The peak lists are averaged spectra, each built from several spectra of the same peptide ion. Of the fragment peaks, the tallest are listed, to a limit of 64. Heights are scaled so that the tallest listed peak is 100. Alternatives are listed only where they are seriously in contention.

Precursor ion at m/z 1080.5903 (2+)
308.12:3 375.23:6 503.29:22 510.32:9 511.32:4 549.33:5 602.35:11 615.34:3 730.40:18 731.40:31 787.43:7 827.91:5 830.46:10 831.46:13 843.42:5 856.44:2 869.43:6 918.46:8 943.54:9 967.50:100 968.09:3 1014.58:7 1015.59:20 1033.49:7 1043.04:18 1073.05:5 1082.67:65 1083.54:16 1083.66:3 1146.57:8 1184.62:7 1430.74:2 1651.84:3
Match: LLPVSGYGMDIALVEVGATVR [confident]
PTMs: none
Monoisotopic mass: 2159.1660 Da
Order taken from the database: P3-V4, G6-Y7, G17-A18, T19-R21
Peak assignments:
* 308.12 = int SGY
* 375.23 = y3
* 503.29 = y5
* 510.32 = b5
* 511.32 = b5 M+1
* 549.33 = b6-H2O
* 602.35 = y6
* 730.40 = b7
* 731.40 = y7
* 787.43 = b8
* 830.46 = y8
* 869.43 = y17++
* 918.46 = b9
* 943.54 = y9
* 967.50 = y19++
* 1014.58 = y10
* 1033.49 = b10
* 1146.57 = b11
* 1430.74 = y14

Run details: Species sampled: Zea mays. The peptide ions were fragmented by CID.